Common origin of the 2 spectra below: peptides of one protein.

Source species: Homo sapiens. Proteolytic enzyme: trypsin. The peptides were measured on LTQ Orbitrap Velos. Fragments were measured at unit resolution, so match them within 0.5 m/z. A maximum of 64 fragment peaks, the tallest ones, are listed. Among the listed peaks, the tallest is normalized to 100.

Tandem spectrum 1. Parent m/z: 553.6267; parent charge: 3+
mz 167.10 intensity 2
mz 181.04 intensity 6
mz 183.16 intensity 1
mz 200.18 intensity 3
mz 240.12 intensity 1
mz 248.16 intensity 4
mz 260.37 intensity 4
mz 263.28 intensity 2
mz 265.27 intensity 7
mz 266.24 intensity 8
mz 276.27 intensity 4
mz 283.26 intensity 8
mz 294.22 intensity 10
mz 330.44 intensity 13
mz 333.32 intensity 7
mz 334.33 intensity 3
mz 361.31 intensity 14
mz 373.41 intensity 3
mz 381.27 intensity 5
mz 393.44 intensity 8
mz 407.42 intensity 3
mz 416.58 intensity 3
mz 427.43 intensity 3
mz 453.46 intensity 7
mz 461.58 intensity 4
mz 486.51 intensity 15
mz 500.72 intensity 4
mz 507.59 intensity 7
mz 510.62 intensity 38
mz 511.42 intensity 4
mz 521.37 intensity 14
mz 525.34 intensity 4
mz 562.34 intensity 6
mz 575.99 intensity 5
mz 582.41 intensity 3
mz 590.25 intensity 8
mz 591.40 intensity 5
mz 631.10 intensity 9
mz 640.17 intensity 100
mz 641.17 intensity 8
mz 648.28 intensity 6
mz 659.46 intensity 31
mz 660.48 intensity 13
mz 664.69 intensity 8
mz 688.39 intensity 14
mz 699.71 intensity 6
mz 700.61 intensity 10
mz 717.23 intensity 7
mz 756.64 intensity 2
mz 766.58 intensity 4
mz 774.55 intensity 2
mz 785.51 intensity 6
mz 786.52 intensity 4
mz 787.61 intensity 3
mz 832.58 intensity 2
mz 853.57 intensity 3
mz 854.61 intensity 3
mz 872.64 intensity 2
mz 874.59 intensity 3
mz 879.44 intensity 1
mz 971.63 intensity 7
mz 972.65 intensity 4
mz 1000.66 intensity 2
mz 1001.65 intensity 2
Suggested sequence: KAT[+79.9663]PPIPSKPPGGFGK
Probability correct: 98%
Peak annotations: y6 = 562.34; y7 = 659.46; y7++ = 330.44; y9 = 874.59; y10 = 971.63; y10++ = 486.51; y13++ = 640.17; b2 = 200.18; b3 = 381.27; b6 = 688.39; b7 = 785.51; b8 = 872.64; b9 = 1000.66; y13-H2O++ = 631.10; b3-H3PO4 = 283.26; b6-H3PO4 = 590.25; b8-H3PO4 = 774.55; parent-H3PO4+++ = 521.37; y7 M+1 = 660.48; y10 M+1 = 972.65

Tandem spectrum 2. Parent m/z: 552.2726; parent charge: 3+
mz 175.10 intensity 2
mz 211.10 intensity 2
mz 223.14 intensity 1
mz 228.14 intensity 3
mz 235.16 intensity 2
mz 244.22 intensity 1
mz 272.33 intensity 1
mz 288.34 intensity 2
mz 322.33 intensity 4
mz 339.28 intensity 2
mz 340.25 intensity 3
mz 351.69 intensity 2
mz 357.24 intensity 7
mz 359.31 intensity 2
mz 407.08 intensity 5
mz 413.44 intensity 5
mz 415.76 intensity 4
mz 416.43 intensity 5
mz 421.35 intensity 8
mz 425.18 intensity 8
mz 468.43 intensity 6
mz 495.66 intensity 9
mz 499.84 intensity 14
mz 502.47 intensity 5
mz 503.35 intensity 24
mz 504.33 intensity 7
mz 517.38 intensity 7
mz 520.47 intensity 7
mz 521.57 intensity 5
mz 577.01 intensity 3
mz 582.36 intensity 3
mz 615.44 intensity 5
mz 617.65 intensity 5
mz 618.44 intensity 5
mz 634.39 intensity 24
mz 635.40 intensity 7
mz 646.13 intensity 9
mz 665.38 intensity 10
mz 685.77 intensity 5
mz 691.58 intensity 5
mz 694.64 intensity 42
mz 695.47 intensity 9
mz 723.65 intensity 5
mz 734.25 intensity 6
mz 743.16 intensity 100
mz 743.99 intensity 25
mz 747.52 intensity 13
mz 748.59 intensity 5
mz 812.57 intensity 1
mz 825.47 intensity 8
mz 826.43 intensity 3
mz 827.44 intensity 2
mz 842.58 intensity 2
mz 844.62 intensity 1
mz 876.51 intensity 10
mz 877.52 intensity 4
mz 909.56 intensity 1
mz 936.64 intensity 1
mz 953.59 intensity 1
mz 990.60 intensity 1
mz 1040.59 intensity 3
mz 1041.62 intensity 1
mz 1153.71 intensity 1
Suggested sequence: [+57.0215]-LPPHISQC[+57.0215]DEVFR
Probability correct: 85%
Peak annotations: y1 = 175.10; y2 = 322.33; y3 = 421.35; y5 = 665.38; y6 = 825.47; y6++ = 413.44; y7 = 953.59; y8 = 1040.59; y9 = 1153.71; y10++ = 646.13; y11++ = 694.64; y12++ = 743.16; b4 = 502.47; b5 = 615.44; b6++ = 351.69; b7++ = 415.76; b8 = 990.60; b8++ or y12+++ = 495.66; y6 M+1 = 826.43; y8 M+1 = 1041.62

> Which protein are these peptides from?
SH3 and PX domain-containing protein 2A (SH3PXD2A, Q5TCZ1).

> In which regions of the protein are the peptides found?
LPPHISQCDEVFR (107-119), KATPPIPSKPPGGFGK (944-959).

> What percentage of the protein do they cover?
The protein has 1133 residues and they cover 29 of them (3%).